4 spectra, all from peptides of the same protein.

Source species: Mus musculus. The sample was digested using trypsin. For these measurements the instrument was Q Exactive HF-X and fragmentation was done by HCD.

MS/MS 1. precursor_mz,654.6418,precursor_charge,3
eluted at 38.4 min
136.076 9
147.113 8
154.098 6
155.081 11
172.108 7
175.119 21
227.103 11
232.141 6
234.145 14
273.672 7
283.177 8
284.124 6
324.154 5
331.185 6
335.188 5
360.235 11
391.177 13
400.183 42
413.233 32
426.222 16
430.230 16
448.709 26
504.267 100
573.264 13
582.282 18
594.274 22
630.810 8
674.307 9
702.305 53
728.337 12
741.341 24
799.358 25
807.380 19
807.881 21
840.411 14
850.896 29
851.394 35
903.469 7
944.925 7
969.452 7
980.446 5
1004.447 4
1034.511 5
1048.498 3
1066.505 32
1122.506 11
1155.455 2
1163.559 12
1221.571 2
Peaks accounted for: y1 +K at 147.11; y2 +S at 234.15; y6 at 594.27; y7 +F at 741.34; y8 +V at 840.41; y9 +E at 969.45; y10 +P at 1066.51; y11 +P at 1163.56; y11^2 at 582.28; y12^2 +P at 630.81; b5 at 573.26; b6 +E at 702.31; b7 +P at 799.36; b7^2 at 400.18; b8^2 +P at 448.71; b10 +PE at 1122.51; b11 +V at 1221.57; b13^2 +FS at 728.34; b15^2 +TG at 807.38; y10-18 at 1048.50; b7-18^2 at 391.18; a6 at 674.31; int EP at 227.10; int EPP at 324.15; b15^2+i at 807.88
Interpretation: TERGEEPPPEVFSTGDSK (secure, 99%)

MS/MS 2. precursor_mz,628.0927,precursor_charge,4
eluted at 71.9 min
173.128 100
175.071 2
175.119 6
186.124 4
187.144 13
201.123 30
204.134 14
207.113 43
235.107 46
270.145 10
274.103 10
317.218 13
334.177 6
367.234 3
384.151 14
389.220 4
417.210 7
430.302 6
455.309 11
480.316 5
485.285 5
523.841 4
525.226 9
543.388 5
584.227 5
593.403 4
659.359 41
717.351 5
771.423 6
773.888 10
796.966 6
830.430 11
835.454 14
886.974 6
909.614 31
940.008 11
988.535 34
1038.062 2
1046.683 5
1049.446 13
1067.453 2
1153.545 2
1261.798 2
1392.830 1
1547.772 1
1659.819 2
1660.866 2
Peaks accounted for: y2 +GK at 204.13; y3 +L at 317.22; y4 +I at 430.30; y5 +L at 543.39; y9 at 909.61; y9^2 at 455.31; y10^2 +H at 523.84; y12 +SK at 1261.80; y13 +M at 1392.83; y15^2 +AE at 796.97; y18^2 +GND at 940.01; y19^2 +P at 988.54; y19^3 at 659.36; y20^2 +V at 1038.06; b2 +SL at 201.12; y2-18 at 186.12; b3-18 at 270.15; b4-18 at 417.21; a2 at 173.13; int SF-28 at 207.11; int SF at 235.11; int SFV at 334.18; int PGLV at 367.23; int PGND at 384.15; int PGLVL at 480.32; int PGNDAE at 584.23; int PGLVLI at 593.40
Interpretation: SLSFVPGNDAEMSKHPGLVLILGK (secure, 99%)

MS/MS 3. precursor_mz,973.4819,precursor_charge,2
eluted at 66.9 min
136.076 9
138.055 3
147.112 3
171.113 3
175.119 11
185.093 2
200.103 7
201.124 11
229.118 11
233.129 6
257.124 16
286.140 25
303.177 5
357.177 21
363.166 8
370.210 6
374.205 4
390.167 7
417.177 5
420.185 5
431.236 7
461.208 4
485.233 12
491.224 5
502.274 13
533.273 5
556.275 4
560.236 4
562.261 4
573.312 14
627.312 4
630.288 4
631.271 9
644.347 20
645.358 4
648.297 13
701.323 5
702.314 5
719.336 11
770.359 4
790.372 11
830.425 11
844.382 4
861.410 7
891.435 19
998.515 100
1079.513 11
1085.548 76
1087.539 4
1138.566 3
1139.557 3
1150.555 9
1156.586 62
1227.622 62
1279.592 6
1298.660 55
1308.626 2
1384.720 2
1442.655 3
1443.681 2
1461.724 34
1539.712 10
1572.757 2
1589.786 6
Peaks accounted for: y1 +R at 175.12; y2 +Q at 303.18; y3 +Q at 431.24; y4 +A at 502.27; y5 +A at 573.31; y6 +A at 644.35; y7 +W at 830.43; y9 +PA at 998.52; y10 +S at 1085.55; y11 +A at 1156.59; y12 +A at 1227.62; y13 +A at 1298.66; y14 +Y at 1461.72; y15 +Q at 1589.79; b2 +DL at 229.12; b3 +G at 286.14; b4 +A at 357.18; b5 +Q at 485.23; b6 +Y at 648.30; b7 +A at 719.34; b8 +A at 790.37; b9 +A at 861.41; y11-18 at 1138.57; y11-17 at 1139.56; y15-17 at 1572.76; b6-18 at 630.29; b6-17 at 631.27; b7-18 at 701.32; b7-17 at 702.31; b9-17 at 844.38; a2 at 201.12; int LG at 171.11; int SP at 185.09; int AQ at 200.10; int QQ at 257.12; int AQY at 363.17; int LGAQ at 370.21; int GAQY at 420.19; imm Y at 136.08
Interpretation: DLGAQYAAASPAWAAAQQR (secure, 99%)

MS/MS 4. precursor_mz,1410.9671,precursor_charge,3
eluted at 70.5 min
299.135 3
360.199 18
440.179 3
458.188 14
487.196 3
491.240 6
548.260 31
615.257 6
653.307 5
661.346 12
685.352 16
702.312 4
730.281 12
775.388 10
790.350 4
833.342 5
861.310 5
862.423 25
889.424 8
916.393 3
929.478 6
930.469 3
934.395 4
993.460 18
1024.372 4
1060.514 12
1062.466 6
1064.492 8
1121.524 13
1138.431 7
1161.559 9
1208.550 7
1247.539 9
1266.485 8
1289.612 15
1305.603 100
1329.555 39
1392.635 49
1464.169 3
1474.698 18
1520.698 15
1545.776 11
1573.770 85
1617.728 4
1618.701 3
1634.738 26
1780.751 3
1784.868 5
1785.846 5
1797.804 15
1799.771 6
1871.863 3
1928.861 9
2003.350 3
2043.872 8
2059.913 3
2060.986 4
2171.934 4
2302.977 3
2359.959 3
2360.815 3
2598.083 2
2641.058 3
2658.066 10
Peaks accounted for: y3 +GQR at 360.20; y4 +M at 491.24; y5 +G at 548.26; y6 +L at 661.35; y7 +N at 775.39; y8 +S at 862.42; y9 +M at 993.46; y10 +A at 1064.49; y11 +G at 1121.52; y12 +S at 1208.55; y13 +P at 1305.60; y13^2 at 653.31; y14 +S at 1392.64; y15 +Q at 1520.70; y16 +N at 1634.74; y17 +Y at 1797.80; y18 +M at 1928.86; y19 +D at 2043.87; y20 +Q at 2171.93; y21 +M at 2302.98; y25^2 at 1329.56; b7 at 685.35; b9 +PF at 929.48; b10 +M at 1060.51; b11 +T at 1161.56; b12 +Q at 1289.61; b14 +GQ at 1474.70; b15 +V at 1573.77; b17 +PN at 1784.87; y16-17 at 1617.73; a15 at 1545.78; int PNS at 299.14; int PGSSE at 458.19; int PNSGM at 487.20; int PNSGMQ at 615.26
Interpretation: KVPGSSEPFMTQGQVPNSGMQDMYNQSPSGAMSNLGMGQR (secure, 99%)

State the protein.
AT-rich interactive domain-containing protein 1B (Arid1b, E9Q4N7).